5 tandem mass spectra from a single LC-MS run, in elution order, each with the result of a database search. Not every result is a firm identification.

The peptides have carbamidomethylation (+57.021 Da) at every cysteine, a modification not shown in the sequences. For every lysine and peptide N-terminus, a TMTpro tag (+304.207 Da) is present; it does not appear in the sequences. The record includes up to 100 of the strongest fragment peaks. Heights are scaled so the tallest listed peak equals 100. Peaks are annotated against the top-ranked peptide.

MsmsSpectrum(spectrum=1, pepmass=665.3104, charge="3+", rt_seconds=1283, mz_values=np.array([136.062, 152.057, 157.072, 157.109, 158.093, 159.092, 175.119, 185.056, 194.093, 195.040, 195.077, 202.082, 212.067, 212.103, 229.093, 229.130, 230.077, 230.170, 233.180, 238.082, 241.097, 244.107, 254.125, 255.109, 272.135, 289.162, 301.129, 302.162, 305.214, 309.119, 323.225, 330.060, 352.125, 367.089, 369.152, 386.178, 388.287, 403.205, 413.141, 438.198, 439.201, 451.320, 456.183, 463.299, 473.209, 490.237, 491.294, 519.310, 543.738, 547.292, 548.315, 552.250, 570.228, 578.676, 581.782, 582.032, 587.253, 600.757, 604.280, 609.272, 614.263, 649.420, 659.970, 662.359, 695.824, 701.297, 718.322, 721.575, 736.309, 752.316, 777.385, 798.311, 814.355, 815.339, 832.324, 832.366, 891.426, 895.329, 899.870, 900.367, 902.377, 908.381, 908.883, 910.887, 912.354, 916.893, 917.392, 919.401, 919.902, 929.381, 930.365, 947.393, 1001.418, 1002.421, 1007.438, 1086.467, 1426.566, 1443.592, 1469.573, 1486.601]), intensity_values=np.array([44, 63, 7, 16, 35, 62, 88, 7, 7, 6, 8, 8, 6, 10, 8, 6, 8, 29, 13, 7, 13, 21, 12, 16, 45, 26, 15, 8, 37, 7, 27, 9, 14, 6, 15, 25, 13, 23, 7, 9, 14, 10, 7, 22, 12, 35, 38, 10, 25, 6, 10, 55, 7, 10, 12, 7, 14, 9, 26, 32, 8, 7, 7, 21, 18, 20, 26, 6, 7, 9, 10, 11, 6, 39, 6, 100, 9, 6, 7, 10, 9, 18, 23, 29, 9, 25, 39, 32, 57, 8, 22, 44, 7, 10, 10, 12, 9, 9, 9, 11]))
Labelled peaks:
  175.119 y1+ +R
  289.162 y2+ +N
  403.205 y3+ +N
  490.237 y4+ +S
  604.280 y5+ +N
  718.322 y6+ +N
  832.366 y7+ +N
  947.393 y8+ +D
  552.250 y9++ +R
  609.272 y10++ +N
  752.316 y13++ +GNN[Deamidated]
  491.294 b1+ +W
  548.315 b2+ +G
  662.359 b3+ +N
  777.385 b4+ +N[Deamidated]
  891.426 b5+ +N
  581.782 b7++ +RD
  695.824 b9++ +NN
  157.109 y1-H2O+
  158.093 y1-NH3+
  272.135 y2-NH3+
  386.178 y3-NH3+
  473.209 y4-NH3+
  587.253 y5-NH3+
  701.297 y6-NH3+
  814.355 y7-H2O+
  815.339 y7-NH3+
  929.381 y8-H2O+
  930.365 y8-NH3+
  1086.467 y9-NH3+
  543.738 y9-NH3++
  600.757 y10-NH3++
  1486.601 y13-NH3+
  463.299 a1+
  202.082 internal NS
  229.093 internal NN
  230.077 internal NN[Deamidated]
  159.092 immonium W
  305.214 tag ion
Sequence: WGNN[Deamidated]NRDNNNSNNR, probability 0.75; WGNNN[Deamidated]RDNNNSNNR, probability 0.25
Species: Mus musculus

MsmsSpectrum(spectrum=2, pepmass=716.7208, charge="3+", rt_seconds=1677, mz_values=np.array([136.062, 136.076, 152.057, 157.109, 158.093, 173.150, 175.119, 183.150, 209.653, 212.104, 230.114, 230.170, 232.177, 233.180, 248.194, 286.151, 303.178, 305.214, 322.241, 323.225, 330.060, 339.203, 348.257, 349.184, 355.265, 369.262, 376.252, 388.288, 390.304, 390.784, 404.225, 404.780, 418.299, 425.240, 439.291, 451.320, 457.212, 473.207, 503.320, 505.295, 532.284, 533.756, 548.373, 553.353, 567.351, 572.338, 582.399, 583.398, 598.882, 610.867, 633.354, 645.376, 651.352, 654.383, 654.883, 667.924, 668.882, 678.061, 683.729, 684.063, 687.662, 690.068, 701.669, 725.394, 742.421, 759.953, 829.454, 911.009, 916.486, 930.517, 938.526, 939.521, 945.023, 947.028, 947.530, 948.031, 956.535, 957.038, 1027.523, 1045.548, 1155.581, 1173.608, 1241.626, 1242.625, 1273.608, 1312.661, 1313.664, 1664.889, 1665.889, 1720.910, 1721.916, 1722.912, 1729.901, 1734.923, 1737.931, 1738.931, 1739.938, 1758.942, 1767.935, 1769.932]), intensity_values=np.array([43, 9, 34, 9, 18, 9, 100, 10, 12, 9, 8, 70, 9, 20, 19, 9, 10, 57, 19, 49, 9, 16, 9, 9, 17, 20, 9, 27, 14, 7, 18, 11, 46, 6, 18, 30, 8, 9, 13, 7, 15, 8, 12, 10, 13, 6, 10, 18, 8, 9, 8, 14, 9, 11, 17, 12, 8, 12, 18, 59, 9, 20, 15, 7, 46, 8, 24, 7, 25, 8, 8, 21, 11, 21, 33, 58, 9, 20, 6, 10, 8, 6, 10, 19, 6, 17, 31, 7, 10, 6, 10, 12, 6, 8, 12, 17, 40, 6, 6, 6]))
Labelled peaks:
  175.119 y1+ +R
  303.178 y2+ +Q
  404.225 y3+ +T
  532.284 y4+ +Q
  742.421 y6+ +PI
  829.454 y7+ +S
  916.486 y8+ +S
  369.262 b1++ +K
  404.780 b2++ +A
  157.109 y1-H2O+
  158.093 y1-NH3+
  286.151 y2-NH3+
  725.394 y6-NH3+
  1027.523 y9-NH3+
  1155.581 y10-NH3+
  1241.626 y11-H3PO4+
  1312.661 y12-H3PO4+
  439.291 b3-H3PO4++
  503.320 b4-H3PO4++
  567.351 b5-H3PO4++
  610.867 b6-H3PO4++
  654.383 b7-H3PO4++
  683.729 parent-H3PO4+++
  339.203 internal PIQ
  305.214 tag ion
  654.883 b7-H3PO4++ iso1
  684.063 parent-H3PO4+++ iso1
  1242.625 y11-H3PO4+ iso1
  1313.664 y12-H3PO4+ iso1
Sequence: KAS[Phospho]QQSSPIQTQR selected as M+1, probability 0.99
PTMs: phosphorylation on S3; Cleavages seen: 9 of 12; Species: Mus musculus; Order not shown by the fragments: S3-Q5, P8-I9

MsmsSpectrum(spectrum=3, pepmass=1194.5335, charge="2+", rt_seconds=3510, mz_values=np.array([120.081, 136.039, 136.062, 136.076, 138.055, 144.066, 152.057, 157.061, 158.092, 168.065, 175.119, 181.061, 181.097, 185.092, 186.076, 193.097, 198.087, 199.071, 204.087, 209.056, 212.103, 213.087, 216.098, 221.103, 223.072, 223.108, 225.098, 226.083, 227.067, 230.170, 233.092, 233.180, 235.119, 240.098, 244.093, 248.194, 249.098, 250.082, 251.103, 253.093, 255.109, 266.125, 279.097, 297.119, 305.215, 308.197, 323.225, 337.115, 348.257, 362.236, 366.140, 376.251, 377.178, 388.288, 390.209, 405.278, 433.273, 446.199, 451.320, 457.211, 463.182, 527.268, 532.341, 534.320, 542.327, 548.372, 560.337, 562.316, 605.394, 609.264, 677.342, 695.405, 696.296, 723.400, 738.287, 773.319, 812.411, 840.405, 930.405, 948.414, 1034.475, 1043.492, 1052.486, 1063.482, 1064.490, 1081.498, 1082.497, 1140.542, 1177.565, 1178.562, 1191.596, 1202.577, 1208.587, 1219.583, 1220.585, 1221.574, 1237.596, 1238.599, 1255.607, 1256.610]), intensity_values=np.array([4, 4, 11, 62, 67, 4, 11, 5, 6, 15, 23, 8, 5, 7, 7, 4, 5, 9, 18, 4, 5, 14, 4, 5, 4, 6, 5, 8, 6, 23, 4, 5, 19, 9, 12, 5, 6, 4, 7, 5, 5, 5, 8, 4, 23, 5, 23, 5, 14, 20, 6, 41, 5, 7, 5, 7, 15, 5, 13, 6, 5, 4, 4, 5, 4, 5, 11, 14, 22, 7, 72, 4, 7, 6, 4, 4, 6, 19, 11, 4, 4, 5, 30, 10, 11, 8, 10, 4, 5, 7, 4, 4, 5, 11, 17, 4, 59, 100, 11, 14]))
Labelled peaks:
  175.119 y1+ +R
  377.178 y3+ +SD
  362.236 b1+ +G
  433.273 b2+ +A
  562.316 b3+ +E
  677.342 b4+ +D
  840.405 b5+ +Y
  1052.486 b7+ +PD
  158.092 y1-NH3+
  446.199 y4-H3PO4+
  609.264 y5-H3PO4+
  696.296 y6-H3PO4+
  930.405 y8-H3PO4+
  1043.492 y9-H3PO4+
  1140.542 y10-H3PO4+
  1237.596 y11-H3PO4+
  1034.475 b7-H2O+
  405.278 a2+
  534.320 a3+
  812.411 a5+
  308.197 internal PPL
  136.076 immonium Y
  305.215 tag ion
  1238.599 y11-H3PO4+ iso1
Sequence: GAEDYPDPPLPHSYS[Phospho]SDR selected as M+1, probability 0.90; GAEDYPDPPLPHSYSS[Phospho]DR selected as M+1, probability 0.05
PTMs: phosphorylation on S15; Cleavages seen: 8 of 17; Species: Mus musculus; Order not shown by the fragments: P6-D7, P8-S15, S16-D17

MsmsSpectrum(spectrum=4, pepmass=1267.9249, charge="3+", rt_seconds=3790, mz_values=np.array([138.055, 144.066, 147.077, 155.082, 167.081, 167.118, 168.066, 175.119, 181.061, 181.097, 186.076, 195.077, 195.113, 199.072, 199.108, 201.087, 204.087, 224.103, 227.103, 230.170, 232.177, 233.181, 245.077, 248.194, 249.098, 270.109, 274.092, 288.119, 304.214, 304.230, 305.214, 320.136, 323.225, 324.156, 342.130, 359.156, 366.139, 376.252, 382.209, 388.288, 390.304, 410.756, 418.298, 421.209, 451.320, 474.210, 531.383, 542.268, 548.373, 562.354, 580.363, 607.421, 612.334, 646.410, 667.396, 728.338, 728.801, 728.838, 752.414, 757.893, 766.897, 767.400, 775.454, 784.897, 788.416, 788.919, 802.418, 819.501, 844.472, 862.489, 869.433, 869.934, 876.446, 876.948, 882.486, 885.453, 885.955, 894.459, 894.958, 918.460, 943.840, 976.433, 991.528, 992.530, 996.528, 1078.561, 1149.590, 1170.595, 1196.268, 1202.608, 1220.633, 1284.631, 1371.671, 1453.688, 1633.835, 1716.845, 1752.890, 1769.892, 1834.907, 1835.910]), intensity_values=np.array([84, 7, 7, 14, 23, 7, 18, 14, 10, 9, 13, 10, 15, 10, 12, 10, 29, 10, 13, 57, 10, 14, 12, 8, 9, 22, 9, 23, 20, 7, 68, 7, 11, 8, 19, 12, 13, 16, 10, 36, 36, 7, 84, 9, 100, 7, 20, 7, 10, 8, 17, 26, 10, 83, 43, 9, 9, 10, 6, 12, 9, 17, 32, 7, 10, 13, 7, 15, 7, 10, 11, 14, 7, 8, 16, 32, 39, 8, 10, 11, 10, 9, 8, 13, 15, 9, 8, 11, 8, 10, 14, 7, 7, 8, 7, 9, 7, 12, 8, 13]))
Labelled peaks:
  451.320 y1+ +K
  580.363 y2+ +E
  667.396 y3+ +S
  882.486 y5+ +SQ
  996.528 y6+ +N
  1170.595 y8+ +SS
  1284.631 y9+ +N
  1371.671 y10+ +S
  869.433 y14++
  1834.907 y15+ +P
  418.298 b1+ +L
  531.383 b2+ +L
  646.410 b3+ +D
  775.454 b4+ +E
  862.489 b5+ +S
  991.528 b6+ +E
  1078.561 b7+ +S
  1149.590 b8+ +A
  1220.633 b9+ +A
  562.354 y2-H2O+
  844.472 b5-H2O+
  766.897 b12-H3PO4++
  802.418 b13-H3PO4++
  390.304 a1+
  270.109 internal ESA-H2O
  288.119 internal ESA
  359.156 internal ESAA
  305.214 tag ion
  767.400 b12-H3PO4++ iso1
  869.934 y14++ iso1
  992.530 b6+ iso1
  1835.910 y15+ iso1
Sequence: LLDESESAASS[Phospho]RAPS[Phospho]PPPTASNSSNSQSEK selected as M+2, probability 0.50; LLDESESAAS[Phospho]SRAPS[Phospho]PPPTASNSSNSQSEK selected as M+2, probability 0.35; LLDESESAASS[Phospho]RAPSPPPT[Phospho]ASNSSNSQSEK selected as M+2, probability 0.05; LLDESESAAS[Phospho]SRAPSPPPT[Phospho]ASNSSNSQSEK selected as M+2, probability 0.05
Species: Mus musculus

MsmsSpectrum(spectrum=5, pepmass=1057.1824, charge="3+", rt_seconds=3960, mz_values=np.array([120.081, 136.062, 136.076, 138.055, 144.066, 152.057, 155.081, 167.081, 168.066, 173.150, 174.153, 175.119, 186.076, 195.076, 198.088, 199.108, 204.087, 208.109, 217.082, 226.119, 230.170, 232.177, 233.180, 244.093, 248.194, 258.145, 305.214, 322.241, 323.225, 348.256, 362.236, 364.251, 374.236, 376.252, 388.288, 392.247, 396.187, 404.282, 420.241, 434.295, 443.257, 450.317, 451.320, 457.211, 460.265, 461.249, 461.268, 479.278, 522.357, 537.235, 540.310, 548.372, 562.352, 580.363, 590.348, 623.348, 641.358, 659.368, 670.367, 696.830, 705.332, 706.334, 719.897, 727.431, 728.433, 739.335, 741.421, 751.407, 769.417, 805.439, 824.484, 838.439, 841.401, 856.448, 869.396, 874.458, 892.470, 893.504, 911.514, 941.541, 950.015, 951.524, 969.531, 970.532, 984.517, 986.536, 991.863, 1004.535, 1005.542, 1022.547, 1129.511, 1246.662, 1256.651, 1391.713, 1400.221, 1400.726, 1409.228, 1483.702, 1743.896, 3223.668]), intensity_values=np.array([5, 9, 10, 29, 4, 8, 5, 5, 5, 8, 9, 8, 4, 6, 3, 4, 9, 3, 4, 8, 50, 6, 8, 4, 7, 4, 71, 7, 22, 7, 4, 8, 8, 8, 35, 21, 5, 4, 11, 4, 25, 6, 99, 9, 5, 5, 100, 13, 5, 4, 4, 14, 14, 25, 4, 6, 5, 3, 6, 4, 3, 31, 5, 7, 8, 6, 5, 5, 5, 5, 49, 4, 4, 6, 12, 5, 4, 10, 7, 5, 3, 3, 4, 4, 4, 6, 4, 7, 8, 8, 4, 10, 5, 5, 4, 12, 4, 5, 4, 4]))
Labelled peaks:
  451.320 y1+ +K
  580.363 y2+ +E
  727.431 y3+ +F
  824.484 y4+ +P
  911.514 y5+ +S
  392.247 b1+ +S
  479.278 b2+ +S
  805.439 b5+ +PTQ
  892.470 b6+ +S
  1129.511 b14++
  434.295 y1-NH3+
  562.352 y2-H2O+
  893.504 y5-H2O+
  1022.547 y6-H2O+
  950.015 y11-H3PO4++
  461.268 b2-H2O+
  659.368 b4-H2O+
  874.458 b6-H2O+
  364.251 a1+
  120.081 immonium F
  305.214 tag ion
  728.433 y3+ iso1
Sequence: SSPTQSLS[Phospho]NS[Phospho]NEKESPFEK selected as M+1, probability 0.70; SSPTQSLS[Phospho]NSNEKES[Phospho]PFEK selected as M+1, probability 0.20
Species: Mus musculus

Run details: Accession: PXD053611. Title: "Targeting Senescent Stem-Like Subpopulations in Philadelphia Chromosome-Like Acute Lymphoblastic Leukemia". The sample analysed here came from Mus musculus. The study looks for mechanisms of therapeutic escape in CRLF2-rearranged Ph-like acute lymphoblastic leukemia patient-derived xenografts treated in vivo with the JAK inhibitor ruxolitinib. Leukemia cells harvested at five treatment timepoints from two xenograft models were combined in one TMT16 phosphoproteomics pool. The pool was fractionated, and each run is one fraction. Sample details: run type: fraction series; material: leukemia cells from xenograft; health: CRLF2-rearranged Ph-like B-cell acute lymphoblastic leukemia; treatment: ruxolitinib in vivo; extract: TiO2 phosphopeptide enrichment; mixed channels: ruxolitinib 0, 3, 7, 28, 56 days in two xenograft models; fraction: 16. The proteins were cleaved with trypsin. Measured on Q Exactive HF (HCD).